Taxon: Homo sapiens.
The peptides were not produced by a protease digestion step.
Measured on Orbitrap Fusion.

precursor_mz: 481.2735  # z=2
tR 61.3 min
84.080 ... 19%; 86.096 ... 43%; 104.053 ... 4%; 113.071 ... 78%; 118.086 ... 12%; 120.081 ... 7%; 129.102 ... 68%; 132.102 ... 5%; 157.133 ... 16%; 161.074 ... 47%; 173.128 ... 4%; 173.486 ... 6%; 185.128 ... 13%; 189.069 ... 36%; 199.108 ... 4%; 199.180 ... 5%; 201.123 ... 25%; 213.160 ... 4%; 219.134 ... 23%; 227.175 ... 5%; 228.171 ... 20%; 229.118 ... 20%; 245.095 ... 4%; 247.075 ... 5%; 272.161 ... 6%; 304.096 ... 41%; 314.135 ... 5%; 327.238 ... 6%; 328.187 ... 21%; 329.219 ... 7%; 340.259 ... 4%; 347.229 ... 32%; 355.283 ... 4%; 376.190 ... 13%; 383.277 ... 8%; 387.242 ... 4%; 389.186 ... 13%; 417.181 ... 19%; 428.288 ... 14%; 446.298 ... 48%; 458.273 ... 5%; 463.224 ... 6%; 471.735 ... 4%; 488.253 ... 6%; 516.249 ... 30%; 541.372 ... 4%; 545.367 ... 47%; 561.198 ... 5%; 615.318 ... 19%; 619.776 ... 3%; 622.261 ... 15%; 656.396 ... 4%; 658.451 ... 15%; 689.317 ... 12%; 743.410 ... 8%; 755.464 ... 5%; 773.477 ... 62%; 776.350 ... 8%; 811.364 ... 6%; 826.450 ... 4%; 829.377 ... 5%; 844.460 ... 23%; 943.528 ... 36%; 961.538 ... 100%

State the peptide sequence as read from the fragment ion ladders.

The precursor ion at m/z 481.2735 carries charge 2+, so its neutral mass is 960.532 Da.

Start at 19.018 (water plus a proton) and follow the y series from the C-terminus:
y1 118.086: +99.068 = V
y2 219.134: +101.048 = T
y3 347.229: +128.095 = K
y4 446.298: +99.069 = V
y5 545.367: +99.069 = V
y6 658.451: +113.084 = L/I
y7 773.477: +115.026 = D
What remains between the final y ion and the whole peptide (MH+)? 188.06 = a mass that would fit G + M, or S + T

b ions, from the N-terminus, starting at a proton (1.007):
b2 189.069: +188.062 = a mass that would fit G + M, or S + T
b3 304.096: +115.027 = D
b4 417.181: +113.085 = L/I
b5 516.249: +99.068 = V
b6 615.318: +99.069 = V
b7 743.410: +128.092 = K
b8 844.460: +101.050 = T
How far from the last b ion to MH+ minus water? 99.07 = V

Partial sequence: <188.062>DLVVKTV. L stands for leucine or isoleucine, which have the same mass.

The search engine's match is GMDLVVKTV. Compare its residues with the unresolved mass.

- GM: calculated 188.062, observed 188.062
The peptide's calculated mass is 960.531 Da.

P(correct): 99%
Fragment annotation:
| m/z | ion |
|---|---|
| 118.086 | y1 |
| 219.134 | y2 |
| 347.229 | y3 |
| 446.298 | y4 |
| 545.367 | y5 |
| 658.451 | y6 |
| 773.477 | y7 |
| 387.242 | y7^2 |
| 189.069 | b2 |
| 304.096 | b3 |
| 417.181 | b4 |
| 516.249 | b5 |
| 615.318 | b6 |
| 743.410 | b7 |
| 844.460 | b8 |
| 201.123 | y2-18 |
| 329.219 | y3-18 |
| 428.288 | y4-18 |
| 755.464 | y7-18 |
| 826.450 | b8-18 |
| 161.074 | a2 |
| 389.186 | a4 |
| 488.253 | a5 |
| 961.538 | parent |
| 213.160 | internal LV |
| 228.171 | internal VK |
| 229.118 | internal DL |
| 247.075 | internal MD |
| 327.238 | internal VVK |
| 328.187 | internal DLV |
| 84.080 | Imm-K-17 |
| 86.096 | Imm-L/I |
| 104.053 | Imm-M |